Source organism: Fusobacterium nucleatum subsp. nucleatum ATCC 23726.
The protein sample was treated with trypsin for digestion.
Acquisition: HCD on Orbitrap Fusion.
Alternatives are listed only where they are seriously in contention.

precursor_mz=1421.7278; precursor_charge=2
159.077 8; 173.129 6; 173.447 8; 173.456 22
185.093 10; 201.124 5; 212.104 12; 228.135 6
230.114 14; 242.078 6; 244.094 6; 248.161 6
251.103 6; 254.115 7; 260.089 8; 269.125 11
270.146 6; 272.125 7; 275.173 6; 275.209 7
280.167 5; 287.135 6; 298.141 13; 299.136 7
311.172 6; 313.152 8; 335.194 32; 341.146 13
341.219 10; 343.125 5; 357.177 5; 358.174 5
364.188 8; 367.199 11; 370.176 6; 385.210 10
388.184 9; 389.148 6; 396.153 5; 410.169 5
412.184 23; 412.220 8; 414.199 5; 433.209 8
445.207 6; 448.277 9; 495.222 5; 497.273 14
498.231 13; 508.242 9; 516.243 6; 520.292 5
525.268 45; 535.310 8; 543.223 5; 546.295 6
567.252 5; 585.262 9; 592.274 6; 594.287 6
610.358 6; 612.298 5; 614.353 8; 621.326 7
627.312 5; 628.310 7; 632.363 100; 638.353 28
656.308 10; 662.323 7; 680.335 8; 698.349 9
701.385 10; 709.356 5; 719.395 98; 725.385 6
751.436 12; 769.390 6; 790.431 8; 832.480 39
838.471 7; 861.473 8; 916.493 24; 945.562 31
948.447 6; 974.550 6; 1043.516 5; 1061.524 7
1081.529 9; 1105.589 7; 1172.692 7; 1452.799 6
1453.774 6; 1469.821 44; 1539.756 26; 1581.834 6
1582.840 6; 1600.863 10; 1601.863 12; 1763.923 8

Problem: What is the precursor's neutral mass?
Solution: By the relation M = (m/z − 1.00728) × 2, M is 2841.441 Da.

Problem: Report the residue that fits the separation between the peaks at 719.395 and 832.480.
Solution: The gap is 113.085, which matches leucine or isoleucine (L/I), residue mass 113.084.

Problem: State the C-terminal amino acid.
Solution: That is lysine (K).

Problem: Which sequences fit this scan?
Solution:
1) GTQTGASLSYLYMPAENIIISPSISTK	almost certain, 99%

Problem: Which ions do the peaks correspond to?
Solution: 159.08 b2, 173.13 internal-SL-CO, 185.09 internal-SP, 201.12 internal-SL, 212.10 internal-TQ-H2O, 228.14 internal-NI, 230.11 internal-TQ, 244.09 internal-EN, 248.16 y2, 251.10 internal-SY, 254.12 internal-SPS-H2O, 269.13 b3-H2O, 272.13 internal-SPS, 287.14 b3, 298.14 internal-PAE, 335.19 y3, 341.22 internal-NII, 357.18 internal-ENI, 358.17 internal-QTGA, 364.19 internal-LSY, 370.18 b4-H2O, 385.21 internal-ISPS, 388.18 b4, 412.18 internal-PAEN, 445.21 b5, 448.28 y4, 498.23 b6-H2O, 516.24 b6, 525.27 internal-PAENI, 535.31 y5, 585.26 b7-H2O, 614.35 y6-H2O, 632.36 y6, 638.35 internal-PAENII, 698.35 b8-H2O, 701.39 y7-H2O, 719.40 y7, 832.48 y8, 945.56 y9, 948.45 b10-H2O, 1061.52 b11-H2O, 1172.69 y11, 1452.80 y14-NH3, 1469.82 y14, 1600.86 y15, 1601.86 y15 isotope, 1763.92 y16

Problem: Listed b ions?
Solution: b2, b3, b4, b5 and b6.